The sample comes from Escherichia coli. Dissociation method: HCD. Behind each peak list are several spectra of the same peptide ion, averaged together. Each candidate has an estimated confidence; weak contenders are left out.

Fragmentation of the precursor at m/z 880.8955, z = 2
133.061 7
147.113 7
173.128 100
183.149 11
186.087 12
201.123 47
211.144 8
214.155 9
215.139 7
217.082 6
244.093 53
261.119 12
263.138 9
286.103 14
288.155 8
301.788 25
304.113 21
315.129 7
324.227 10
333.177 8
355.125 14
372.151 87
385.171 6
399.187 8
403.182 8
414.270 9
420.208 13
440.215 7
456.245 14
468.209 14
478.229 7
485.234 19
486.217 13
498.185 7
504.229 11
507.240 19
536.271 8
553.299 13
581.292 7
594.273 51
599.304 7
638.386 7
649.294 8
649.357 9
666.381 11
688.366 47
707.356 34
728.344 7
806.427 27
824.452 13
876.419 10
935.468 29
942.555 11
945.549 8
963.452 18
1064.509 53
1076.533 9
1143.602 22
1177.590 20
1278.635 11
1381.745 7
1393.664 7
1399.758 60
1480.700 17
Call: S[Phospho]LSDTLEEVLSSSGEK
Posterior probability: 0.50
Close rivals: SLSDT[Phospho]LEEVLSSSGEK 0.30; SLS[Phospho]DTLEEVLSSSGEK 0.20
Protein match: Uncharacterized protein YqjD (yqjD, P64581) | Location: 16-31
Interpreted peaks for the first candidate:
m/z 147.113: y(1)+
m/z 286.103: int. SDT-H2O
m/z 288.155: int. LSS
m/z 304.113: int. SDT
m/z 333.177: y(3)+
m/z 385.171: b(4)-H3PO4+
m/z 403.182: y(4)-NH3+
m/z 420.208: y(4)+
m/z 486.217: b(5)-H3PO4+
m/z 507.240: y(5)+
m/z 594.273: y(6)+
m/z 599.304: b(6)-H3PO4+
m/z 707.356: y(7)+
m/z 728.344: b(7)-H3PO4+
m/z 806.427: y(8)+
m/z 935.468: y(9)+
m/z 1064.509: y(10)+
m/z 1177.590: y(11)+
m/z 1278.635: y(12)+
m/z 1393.664: y(13)+
m/z 1480.700: y(14)+